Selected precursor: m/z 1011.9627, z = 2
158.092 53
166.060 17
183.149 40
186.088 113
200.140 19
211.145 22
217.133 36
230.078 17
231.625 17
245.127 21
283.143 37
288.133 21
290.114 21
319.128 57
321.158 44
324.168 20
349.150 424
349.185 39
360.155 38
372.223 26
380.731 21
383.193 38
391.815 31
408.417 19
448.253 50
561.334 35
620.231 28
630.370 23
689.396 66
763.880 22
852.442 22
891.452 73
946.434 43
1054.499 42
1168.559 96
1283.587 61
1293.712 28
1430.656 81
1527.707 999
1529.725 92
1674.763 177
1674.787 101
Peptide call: NAYFPFDNYSDQIVSSR, probability 99%
PTMs: none | Elemental formula: C91H127N23O30 | Calculated monoisotopic mass: 2021.9119 Da | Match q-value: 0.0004 | Organism: Flavobacterium johnsoniae | Observed mass: 2021.911 Da | Order taken from the database: N1-A2, N8-Y9, S10-D11, S15-R17
Marked peaks: 158.092 (a2), 186.088 (b2), 230.078 (int DN), 245.127 (y2-NH3), 321.158 (a3), 349.150 (b3), 349.185 (y3), 360.155 (int PFD), 448.253 (y4), 561.334 (y5), 689.396 (y6), 891.452 (y8), 946.434 (y16-NH3^2), 1168.559 (y10), 1283.587 (y11), 1430.656 (y12), 1527.707 (y13), 1674.763 (b14), 1674.787 (y14)

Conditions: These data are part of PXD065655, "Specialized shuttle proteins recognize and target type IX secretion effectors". This sample is of Flavobacterium johnsoniae origin. Sample conditions: strain: CJ1827 (streptomycin-resistant derivative of ATCC 17061); material: cell lysate; medium: Casitone Yeast Extract (CYE); extract: anti-GFP co-immunoprecipitation after DSSO cross-linking. Protein cleavage by trypsin. The measurements were made on Q Exactive Plus. Charge deconvolution was applied to those fragments whose charge was readable.